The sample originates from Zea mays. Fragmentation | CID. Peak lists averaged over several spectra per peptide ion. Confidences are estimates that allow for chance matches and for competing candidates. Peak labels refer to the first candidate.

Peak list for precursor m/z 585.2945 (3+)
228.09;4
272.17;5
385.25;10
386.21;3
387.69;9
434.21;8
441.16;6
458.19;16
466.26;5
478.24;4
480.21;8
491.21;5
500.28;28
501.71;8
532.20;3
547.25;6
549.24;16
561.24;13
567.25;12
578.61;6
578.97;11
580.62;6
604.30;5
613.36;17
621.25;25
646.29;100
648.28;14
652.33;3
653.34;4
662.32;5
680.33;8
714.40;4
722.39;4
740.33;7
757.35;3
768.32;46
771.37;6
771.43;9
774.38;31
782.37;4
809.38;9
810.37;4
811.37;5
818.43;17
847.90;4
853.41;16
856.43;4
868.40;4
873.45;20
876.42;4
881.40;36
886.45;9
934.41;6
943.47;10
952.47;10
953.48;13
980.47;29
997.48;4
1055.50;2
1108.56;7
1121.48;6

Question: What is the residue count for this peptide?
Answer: Peptide length = 14 residues.

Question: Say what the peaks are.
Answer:
| m/z | ion |
|---|---|
| 434.21 | y3 |
| 549.24 | y4 |
| 646.29 | y5 |
| 774.38 | y6 |
| 387.69 | y6^2+ |
| 873.45 | y7 |
| 458.19 | b4 |
| 621.25 | b5 |
| 768.32 | b6 |
| 881.40 | b7 |
| 980.47 | b8 |
| 1108.56 | b9 |
| 757.35 | y6-NH3 |
| 856.43 | y7-NH3 |
| 441.16 | b4-NH3 |
| 740.33 | a6 |
| 853.41 | a7 |
| 952.47 | a8 |

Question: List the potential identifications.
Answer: RGEDYFLVKPDC[Carbamidomethyl]VR, 0.99

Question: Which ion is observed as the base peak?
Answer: Ion: y5. m/z: 646.29. Corresponds to the last 5 residues (PDCVR), charge 1+.

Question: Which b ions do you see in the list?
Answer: b4, b5, b6, b7, b8 and b9.

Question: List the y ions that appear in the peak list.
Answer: y3, y4, y5, y6 and y7.